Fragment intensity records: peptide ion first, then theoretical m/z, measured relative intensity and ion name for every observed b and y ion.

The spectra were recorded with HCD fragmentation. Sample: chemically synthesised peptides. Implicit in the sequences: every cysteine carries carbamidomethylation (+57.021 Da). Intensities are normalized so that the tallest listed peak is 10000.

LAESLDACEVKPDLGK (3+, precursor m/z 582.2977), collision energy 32
(147.113, 5889) (y1)
(159.113, 1826) (y3²⁺)
(185.128, 10000) (b2)
(204.134, 4932) (y2)
(314.171, 1632) (b3)
(317.218, 4187) (y3)
(523.271, 2671) (y9²⁺)
(529.298, 7607) (y5)
(558.790, 3467) (y10²⁺)
(616.303, 5605) (y11²⁺)
(629.314, 1755) (b6)
(672.845, 3916) (y12²⁺)
(716.361, 6641) (y13²⁺)
(780.882, 5625) (y14²⁺)
(816.401, 5239) (y15²⁺)
(885.504, 1714) (y8)
(1045.535, 2463) (y9)
(1116.572, 1797) (y10)
(1231.599, 1637) (y11)

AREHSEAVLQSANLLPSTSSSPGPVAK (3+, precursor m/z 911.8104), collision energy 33
(147.113, 2617) (y1)
(218.150, 1663) (y2)
(355.664, 1224) (b6²⁺)
(391.183, 3245) (b7²⁺)
(414.271, 1866) (y4)
(440.717, 3064) (b8²⁺)
(497.259, 1539) (b9²⁺)
(561.289, 3025) (b10²⁺)
(568.345, 10000) (y6)
(604.805, 2208) (b11²⁺)
(697.345, 2344) (b13²⁺)
(753.887, 1399) (b14²⁺)
(781.359, 3115) (b7)
(829.441, 1373) (y9)
(880.427, 6333) (b8)
(993.511, 4211) (b9)
(1017.521, 1575) (y11)
(1114.574, 7559) (y12)
(1121.570, 1722) (b10)

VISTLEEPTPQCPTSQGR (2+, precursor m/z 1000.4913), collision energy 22
(175.119, 192) (y1)
(213.160, 215) (b2)
(232.140, 861) (y2)
(300.192, 104) (b3)
(360.199, 332) (y3)
(401.239, 543) (b4)
(447.231, 448) (y4)
(514.324, 1002) (b5)
(515.740, 69) (y9²⁺)
(548.279, 52) (y5)
(614.791, 486) (y11²⁺)
(643.366, 1672) (b6)
(645.331, 2013) (y6)
(679.312, 484) (y12²⁺)
(743.833, 233) (y13²⁺)
(772.409, 4329) (b7)
(800.375, 436) (y14²⁺)
(805.362, 1216) (y7)
(850.899, 820) (y15²⁺)
(869.461, 248) (b8)
(894.415, 1965) (y16²⁺)
(933.421, 92) (y8)
(950.957, 129) (y17²⁺)
(970.509, 2141) (b9)
(1030.474, 4900) (y9)
(1131.521, 440) (y10)
(1195.620, 475) (b11)
(1228.574, 10000) (y11)
(1355.651, 662) (b12)
(1357.616, 2449) (y12)
(1486.659, 1909) (y13)
(1553.752, 113) (b14)
(1599.743, 248) (y14)
(1640.784, 90) (b15)
(1700.791, 80) (y15)
(1768.842, 209) (b16)
(1787.823, 113) (y16)
(1825.864, 75) (b17)

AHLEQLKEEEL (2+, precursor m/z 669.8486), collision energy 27
(132.102, 623) (y1)
(209.103, 10000) (b2)
(261.145, 541) (y2)
(322.187, 4197) (b3)
(390.187, 323) (y3)
(410.737, 75) (b7²⁺)
(451.230, 1603) (b4)
(475.259, 795) (b8²⁺)
(519.230, 349) (y4)
(539.780, 2205) (b9²⁺)
(579.289, 1583) (b5)
(604.301, 6626) (b10²⁺)
(634.330, 3318) (y10²⁺)
(647.325, 2335) (y5)
(692.373, 3696) (b6)
(760.409, 1080) (y6)
(820.468, 1024) (b7)
(888.467, 1069) (y7)
(949.510, 903) (b8)
(1017.510, 3245) (y8)
(1078.553, 1453) (b9)
(1130.594, 5693) (y9)
(1207.595, 446) (b10)

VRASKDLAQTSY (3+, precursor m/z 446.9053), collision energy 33
(182.081, 10000) (y1)
(256.177, 701) (b2)
(269.113, 1893) (y2)
(271.674, 124) (b5²⁺)
(327.214, 311) (b3)
(329.188, 1398) (b6²⁺)
(370.161, 138) (y3)
(385.730, 1541) (b7²⁺)
(414.246, 1159) (b4)
(421.248, 1626) (b8²⁺)
(485.277, 634) (b9²⁺)
(535.801, 257) (b10²⁺)
(542.341, 892) (b5)
(579.317, 205) (b11²⁺)
(657.368, 2351) (b6)
(770.452, 837) (b7)
(841.489, 895) (b8)
(969.548, 282) (b9)

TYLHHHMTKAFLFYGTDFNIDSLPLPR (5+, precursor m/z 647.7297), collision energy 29
(175.119, 503) (y1)
(241.658, 1875) (y4²⁺)
(265.118, 267) (b2)
(272.172, 914) (y2)
(385.256, 376) (y3)
(482.309, 10000) (y4)
(494.255, 229) (b12³⁺)
(586.327, 300) (y10²⁺)
(595.393, 340) (y5)
(652.320, 410) (b5)
(682.425, 1387) (y6)
(684.338, 309) (b11²⁺)
(688.665, 2190) (b17³⁺)
(694.364, 333) (y12²⁺)
(737.688, 260) (b18³⁺)
(740.880, 449) (b12²⁺)
(775.702, 869) (b19³⁺)
(797.452, 2117) (y7)
(814.414, 1203) (b13²⁺)
(895.945, 775) (b14²⁺)
(910.536, 326) (y8)
(974.980, 359) (b16²⁺)
(1032.493, 948) (b17²⁺)
(1106.028, 600) (b18²⁺)
(1163.049, 515) (b19²⁺)